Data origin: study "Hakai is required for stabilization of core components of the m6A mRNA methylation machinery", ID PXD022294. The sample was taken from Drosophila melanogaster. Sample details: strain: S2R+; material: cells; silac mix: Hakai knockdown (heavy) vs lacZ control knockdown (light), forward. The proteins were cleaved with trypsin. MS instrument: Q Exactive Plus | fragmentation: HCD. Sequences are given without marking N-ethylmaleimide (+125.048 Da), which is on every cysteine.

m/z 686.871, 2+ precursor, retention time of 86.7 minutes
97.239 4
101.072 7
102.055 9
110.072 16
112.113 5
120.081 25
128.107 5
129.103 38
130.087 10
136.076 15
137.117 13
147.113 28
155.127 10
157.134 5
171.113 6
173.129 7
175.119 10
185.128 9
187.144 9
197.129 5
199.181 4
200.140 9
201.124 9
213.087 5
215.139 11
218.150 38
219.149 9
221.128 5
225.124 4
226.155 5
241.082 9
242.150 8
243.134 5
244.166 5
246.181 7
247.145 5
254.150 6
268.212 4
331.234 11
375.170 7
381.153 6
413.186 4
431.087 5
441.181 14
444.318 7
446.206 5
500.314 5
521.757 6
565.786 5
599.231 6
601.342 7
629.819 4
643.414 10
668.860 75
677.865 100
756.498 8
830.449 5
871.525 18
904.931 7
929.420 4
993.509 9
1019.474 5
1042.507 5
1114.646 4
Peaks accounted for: 147.113 -> y1, 218.150 -> y2, 331.234 -> y3, 444.318 -> y4, 643.414 -> y6, 756.498 -> y7, 871.525 -> y8, 500.314 -> y9++, 1114.646 -> y10, 601.342 -> y11++, 929.420 -> b8, 1042.507 -> b9, 521.757 -> b9++, 129.103 -> y1-H2O, 130.087 -> y1-NH3, 200.140 -> y2-H2O, 201.124 -> y2-NH3, 241.082 -> b2-H2O, 599.231 -> b5-H2O, 677.865 -> parent-H2O++, 101.072 -> imm Q, 102.055 -> imm E
Top hit: (+42.01)-ESDKDLAQLIAK [fairly confident, 85%]
Modifications: acetylation on the N-terminus; Elemental formula: C59H101N15O22; Share of listed intensity explained: 48%; Bonds covered: 10 of 11; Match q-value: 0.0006; Protein match: Heat shock protein 75 kDa, mitochondrial (Trap1, A1Z6L9); Residues: 646-657; Residues whose order the peaks leave open: A7-Q8